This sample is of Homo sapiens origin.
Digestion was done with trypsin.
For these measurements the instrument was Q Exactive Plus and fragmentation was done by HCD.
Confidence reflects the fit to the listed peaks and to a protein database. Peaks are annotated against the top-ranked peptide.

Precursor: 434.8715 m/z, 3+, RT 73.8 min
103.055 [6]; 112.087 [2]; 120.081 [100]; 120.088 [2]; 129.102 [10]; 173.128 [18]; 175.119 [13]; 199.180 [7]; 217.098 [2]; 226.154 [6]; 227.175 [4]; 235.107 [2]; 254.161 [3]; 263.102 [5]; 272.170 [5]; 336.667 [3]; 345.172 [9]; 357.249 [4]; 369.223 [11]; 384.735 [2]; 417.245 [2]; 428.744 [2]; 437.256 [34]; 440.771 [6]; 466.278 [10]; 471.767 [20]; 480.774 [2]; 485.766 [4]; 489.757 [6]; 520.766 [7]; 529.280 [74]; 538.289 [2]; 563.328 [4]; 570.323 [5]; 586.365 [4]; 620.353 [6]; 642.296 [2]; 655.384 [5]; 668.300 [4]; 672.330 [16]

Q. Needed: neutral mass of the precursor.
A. M = (m/z − 1.00728) × 3 = 1301.593 Da.

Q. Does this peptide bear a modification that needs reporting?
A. Yes, this peptide has phosphorylation on S3.

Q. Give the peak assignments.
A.
175.119 y1
272.170 y2
369.223 y3
466.278 y4
563.328 y5
620.353 y6
437.256 y8(2+)
263.102 b2
254.161 y2-18
428.744 y8-17(2+)
471.767 y9-98(2+)
529.280 y10-98(2+)
642.296 b6-98
235.107 a2
112.087 Imm-R-17
120.081 Imm-F

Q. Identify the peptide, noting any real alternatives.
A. FDS(ph)PRGPPPPR
Assignment confidence: near certain

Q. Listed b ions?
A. b2.

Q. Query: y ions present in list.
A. y1, y2, y3, y4, y5, y6 and y8.